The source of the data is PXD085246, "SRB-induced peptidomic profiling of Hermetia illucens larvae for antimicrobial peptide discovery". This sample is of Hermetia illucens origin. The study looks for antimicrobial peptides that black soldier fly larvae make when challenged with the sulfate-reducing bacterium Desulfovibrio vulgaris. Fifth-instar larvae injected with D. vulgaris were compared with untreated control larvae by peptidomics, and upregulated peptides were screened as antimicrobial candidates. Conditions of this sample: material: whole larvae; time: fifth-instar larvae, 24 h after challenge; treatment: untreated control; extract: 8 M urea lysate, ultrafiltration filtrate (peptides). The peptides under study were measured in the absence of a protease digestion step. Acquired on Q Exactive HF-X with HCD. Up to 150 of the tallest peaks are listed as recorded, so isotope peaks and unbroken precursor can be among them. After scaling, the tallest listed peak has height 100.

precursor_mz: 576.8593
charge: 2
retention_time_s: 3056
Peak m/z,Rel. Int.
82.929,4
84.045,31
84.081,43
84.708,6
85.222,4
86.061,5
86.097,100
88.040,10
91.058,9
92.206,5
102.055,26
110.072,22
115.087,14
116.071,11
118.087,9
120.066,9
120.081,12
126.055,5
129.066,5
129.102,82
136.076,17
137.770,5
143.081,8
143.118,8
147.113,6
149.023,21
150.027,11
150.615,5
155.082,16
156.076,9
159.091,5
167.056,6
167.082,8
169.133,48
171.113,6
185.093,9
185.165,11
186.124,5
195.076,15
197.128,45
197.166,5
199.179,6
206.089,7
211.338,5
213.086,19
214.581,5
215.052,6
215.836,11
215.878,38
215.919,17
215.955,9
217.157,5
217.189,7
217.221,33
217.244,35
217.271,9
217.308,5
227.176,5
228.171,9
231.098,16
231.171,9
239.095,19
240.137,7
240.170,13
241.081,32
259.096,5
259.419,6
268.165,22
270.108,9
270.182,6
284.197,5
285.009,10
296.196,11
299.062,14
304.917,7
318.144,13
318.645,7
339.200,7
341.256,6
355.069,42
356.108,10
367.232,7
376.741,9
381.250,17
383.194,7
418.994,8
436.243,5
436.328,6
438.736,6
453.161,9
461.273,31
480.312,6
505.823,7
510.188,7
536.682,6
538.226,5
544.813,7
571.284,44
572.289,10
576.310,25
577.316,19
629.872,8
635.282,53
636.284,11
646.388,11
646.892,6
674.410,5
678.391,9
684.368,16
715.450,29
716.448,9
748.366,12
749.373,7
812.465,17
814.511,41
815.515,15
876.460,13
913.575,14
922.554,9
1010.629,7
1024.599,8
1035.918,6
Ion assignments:
mz,ion
86.10,Imm-L/I
115.09,a2
118.09,y1
143.08,b2
231.17,y2
240.14,b3
339.20,b4
505.82,y10^2
715.45,y7
716.45,y7 isotope
814.51,y8
815.52,y8 isotope
913.58,y9
922.55,b10
1010.63,y10
Likeliest peptide: AAPVVAARSVLV
Certainty: very high
Chemical formula: C52H93N15O14 | Calculated monoisotopic mass: 1151.7026 Da | Precursor error: +1.2 ppm | Bond coverage: 6 of 11 | Species: Hermetia illucens